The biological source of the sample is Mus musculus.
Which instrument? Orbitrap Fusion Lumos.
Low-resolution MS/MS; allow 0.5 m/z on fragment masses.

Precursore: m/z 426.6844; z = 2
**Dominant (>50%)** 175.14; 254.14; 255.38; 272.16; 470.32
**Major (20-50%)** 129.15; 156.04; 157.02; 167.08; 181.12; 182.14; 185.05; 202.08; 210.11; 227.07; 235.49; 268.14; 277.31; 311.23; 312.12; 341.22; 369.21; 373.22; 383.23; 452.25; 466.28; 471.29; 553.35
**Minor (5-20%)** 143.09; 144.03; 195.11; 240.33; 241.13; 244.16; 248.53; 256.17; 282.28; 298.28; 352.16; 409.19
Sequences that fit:
- AEAAAS[Phospho]PR 0.75
- S[Phospho]NTPTPR 0.10
More than one peptide fits the precursor and some of the fragments.
Neutral mass: 851.354 Da
Peaks accounted for, assuming the first: 175.14 = y1+ | 244.16 = a3+ | 254.14 = b3-H2O+ or y2-H2O+ | 272.16 = y2+ or b3+ | 341.22 = y3-H3PO4+